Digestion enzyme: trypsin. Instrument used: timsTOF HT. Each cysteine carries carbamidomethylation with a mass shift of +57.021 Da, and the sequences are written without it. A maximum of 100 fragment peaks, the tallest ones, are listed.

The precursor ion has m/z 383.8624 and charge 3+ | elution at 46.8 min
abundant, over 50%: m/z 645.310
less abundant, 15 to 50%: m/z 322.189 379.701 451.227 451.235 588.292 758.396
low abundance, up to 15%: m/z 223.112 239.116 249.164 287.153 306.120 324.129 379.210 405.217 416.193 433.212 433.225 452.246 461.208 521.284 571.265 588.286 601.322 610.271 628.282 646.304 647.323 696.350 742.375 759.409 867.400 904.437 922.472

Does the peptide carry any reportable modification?
Nope.

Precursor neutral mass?
From (m/z − 1.00728) × 3 we get 1148.565 Da.

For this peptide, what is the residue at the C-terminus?
Arginine [R].

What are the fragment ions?
306.12 GHE-H2O internal, 322.19 y2+, 324.13 GHE internal, 379.70 y6++, 433.23 y3-H2O+, 451.23 y3+, 571.27 y4-NH3+, 588.29 y4+, 628.28 y5-NH3+, 645.31 y5+, 758.40 y6+, 904.44 y7-NH3+

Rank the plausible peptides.
EVYLGHEFR
How sure: 0.99

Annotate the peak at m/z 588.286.
Identity of m/z 588.286: y4+ - the last 4 residues (HEFR), charge 1+.